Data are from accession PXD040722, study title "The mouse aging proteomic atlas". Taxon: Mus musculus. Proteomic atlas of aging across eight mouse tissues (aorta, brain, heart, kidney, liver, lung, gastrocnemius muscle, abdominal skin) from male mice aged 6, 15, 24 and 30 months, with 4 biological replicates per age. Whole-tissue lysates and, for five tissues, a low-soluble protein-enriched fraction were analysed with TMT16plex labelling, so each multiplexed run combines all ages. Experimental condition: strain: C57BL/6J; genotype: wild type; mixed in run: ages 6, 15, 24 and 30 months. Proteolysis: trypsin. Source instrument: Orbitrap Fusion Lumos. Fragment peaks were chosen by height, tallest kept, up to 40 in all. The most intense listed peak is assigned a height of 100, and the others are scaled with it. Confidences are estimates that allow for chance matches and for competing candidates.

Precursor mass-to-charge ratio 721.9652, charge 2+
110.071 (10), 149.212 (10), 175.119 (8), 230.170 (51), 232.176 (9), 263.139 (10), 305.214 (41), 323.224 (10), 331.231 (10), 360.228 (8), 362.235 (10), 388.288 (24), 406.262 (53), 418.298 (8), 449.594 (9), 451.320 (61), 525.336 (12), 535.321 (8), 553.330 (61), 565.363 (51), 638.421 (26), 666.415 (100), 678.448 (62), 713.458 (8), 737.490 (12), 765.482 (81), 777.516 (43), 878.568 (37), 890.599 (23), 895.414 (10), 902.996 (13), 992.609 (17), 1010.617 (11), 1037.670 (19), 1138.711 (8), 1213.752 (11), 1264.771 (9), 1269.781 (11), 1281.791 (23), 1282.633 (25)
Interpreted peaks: 451.32 = y1, 565.36 = y2, 678.45 = y3, 777.52 = y4, 890.60 = y5, 1037.67 = y6, 406.26 = b1, 553.33 = b2, 666.42 = b3, 765.48 = b4, 878.57 = b5, 992.61 = b6, 535.32 = b2-H2O, 525.34 = a2, 638.42 = a3, 737.49 = a4, 713.46 = precursor-NH3²⁺, 360.23 = int. FIV, 305.21 = cleaved tag
Match: [TMTpro]-TFIVLNK[TMTpro] - 99%
PTMs: a TMTpro tag on the N-terminus and a TMTpro tag on K7
Formula: C56[13C]14H117N11[15N]4O16
Theoretical neutral mass: 1441.9154 Da
Precursor error: +0.3 ppm
Matched intensity: 71%
Bond coverage: 6 of 6
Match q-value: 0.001
Observed mass: 1441.916 Da